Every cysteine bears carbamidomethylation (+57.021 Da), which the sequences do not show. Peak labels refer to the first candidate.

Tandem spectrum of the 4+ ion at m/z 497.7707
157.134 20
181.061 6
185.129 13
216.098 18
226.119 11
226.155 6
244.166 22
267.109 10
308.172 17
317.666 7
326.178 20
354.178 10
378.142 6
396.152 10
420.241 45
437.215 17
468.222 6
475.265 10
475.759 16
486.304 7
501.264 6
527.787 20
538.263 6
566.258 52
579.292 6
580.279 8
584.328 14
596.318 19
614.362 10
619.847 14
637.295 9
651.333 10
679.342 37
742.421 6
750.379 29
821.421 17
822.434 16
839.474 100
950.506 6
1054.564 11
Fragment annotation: no ion series assigned
Interpretation: no peptide assigned

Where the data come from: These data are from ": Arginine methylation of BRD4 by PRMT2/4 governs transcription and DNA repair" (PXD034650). The sample was obtained from Homo sapiens. The study asks how PRMT2/4-mediated arginine methylation regulates BRD4 in transcription and DNA repair. Myc-BRD4 expressed in HEK293T cells was immunoprecipitated, gel-separated and digested to map arginine methylation sites by LC-MS/MS. Conditions of this sample: strain: HEK293T; material: Myc-BRD4 immunoprecipitate gel band; genotype: overexpression of Myc-BRD4. Protease used: trypsin. These are HCD spectra acquired on Orbitrap Fusion Lumos.